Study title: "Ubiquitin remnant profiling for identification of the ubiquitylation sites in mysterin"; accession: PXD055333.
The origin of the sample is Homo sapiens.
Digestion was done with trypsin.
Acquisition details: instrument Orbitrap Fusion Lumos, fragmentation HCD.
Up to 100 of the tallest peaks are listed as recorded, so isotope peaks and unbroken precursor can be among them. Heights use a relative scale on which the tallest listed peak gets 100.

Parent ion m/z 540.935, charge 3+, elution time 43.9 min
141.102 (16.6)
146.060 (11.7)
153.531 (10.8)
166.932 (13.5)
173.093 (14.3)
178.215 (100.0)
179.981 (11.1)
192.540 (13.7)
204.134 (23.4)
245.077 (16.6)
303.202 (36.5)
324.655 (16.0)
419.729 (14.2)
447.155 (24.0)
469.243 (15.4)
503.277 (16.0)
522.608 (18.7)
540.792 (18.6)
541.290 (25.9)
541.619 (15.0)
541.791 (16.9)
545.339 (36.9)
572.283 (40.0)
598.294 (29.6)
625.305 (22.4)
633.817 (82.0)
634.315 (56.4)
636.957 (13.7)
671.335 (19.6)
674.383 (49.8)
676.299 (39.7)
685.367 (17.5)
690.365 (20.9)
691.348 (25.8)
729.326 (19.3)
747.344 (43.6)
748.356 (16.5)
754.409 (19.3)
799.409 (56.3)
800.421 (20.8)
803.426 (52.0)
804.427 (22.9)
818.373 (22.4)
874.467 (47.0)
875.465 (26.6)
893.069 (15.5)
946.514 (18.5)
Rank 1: TKDEMAAAEEK[GG]VGK
Est. probability: 98%
Mods: a diglycine remnant of ubiquitin on K11
Monoisotopic mass: 1619.7825 Da
Backbone bonds with an ion: 8 of 13
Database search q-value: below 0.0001
Protein match: E3 ubiquitin-protein ligase RNF213 (RNF213, Q63HN8)
Protein's organism: Homo sapiens
Precursor neutral mass: 1619.783 Da
Order taken from the database: T1-D3, E4-A6, G13-K14
Assigned peaks:
ion	m/z
b3²⁺	173.093
y2	204.134
y3	303.202
int DEMA	447.155
y4	545.339
y5	674.383
b6	676.299
b7-H2O	729.326
b7	747.344
y6	803.426
y6 iso1	804.427
b8	818.373
y7	874.467
y7 iso1	875.465